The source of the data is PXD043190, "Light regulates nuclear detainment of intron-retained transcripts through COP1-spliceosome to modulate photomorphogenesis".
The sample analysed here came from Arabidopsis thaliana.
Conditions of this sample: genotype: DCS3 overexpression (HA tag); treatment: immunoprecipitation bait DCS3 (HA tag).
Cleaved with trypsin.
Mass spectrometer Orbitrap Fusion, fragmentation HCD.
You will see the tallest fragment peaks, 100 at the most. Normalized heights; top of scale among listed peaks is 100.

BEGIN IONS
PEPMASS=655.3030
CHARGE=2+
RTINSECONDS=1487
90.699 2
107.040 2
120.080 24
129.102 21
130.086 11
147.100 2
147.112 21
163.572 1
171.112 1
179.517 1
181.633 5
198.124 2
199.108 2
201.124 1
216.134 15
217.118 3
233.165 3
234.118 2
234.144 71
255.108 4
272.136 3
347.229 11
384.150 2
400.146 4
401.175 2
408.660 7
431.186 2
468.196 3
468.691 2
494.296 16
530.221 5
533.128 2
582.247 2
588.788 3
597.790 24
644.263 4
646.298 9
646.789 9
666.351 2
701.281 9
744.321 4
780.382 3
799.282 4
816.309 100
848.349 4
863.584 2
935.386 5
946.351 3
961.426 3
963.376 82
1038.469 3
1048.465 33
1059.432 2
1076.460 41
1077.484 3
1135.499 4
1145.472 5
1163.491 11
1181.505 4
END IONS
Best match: DREENGDFISK
Conf.: confident, 99%
Modifications: none; Error: -2.4 ppm; Share of listed intensity explained: 92%; Cleavages seen: 10 of 10; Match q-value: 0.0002
Peak identities: b7 (816.309) | b8 (963.376) | y2 (234.144) | b9 (1076.460) | a9 (1048.465) | imm F (120.080) | y10++ (597.790) | y1-H2O (129.102) | y1 (147.112) | y4 (494.296) | y2-H2O (216.134) | y3 (347.229) | y1-NH3 (130.086) | b10 (1163.491) | parent-H2O++ (646.298) | parent-NH3++ (646.789) | b6 (701.281) | b7++ (408.660) | b4 (530.221) | b10-H2O (1145.472) | a8 (935.386) | b5 (644.263) | a10 (1135.499) | b7-NH3 (799.282) | b2-NH3 (255.108) | b7-NH3++ (400.146) | y2-NH3 (217.118) | b2 (272.136) | y7 (780.382) | y9 (1038.469) | y10-H2O++ (588.788) | b8-NH3 (946.351) | b10++ (582.247) | b9-NH3 (1059.432) | b3 (401.175) | y6 (666.351) | b3-NH3 (384.150) | int. IS (201.124)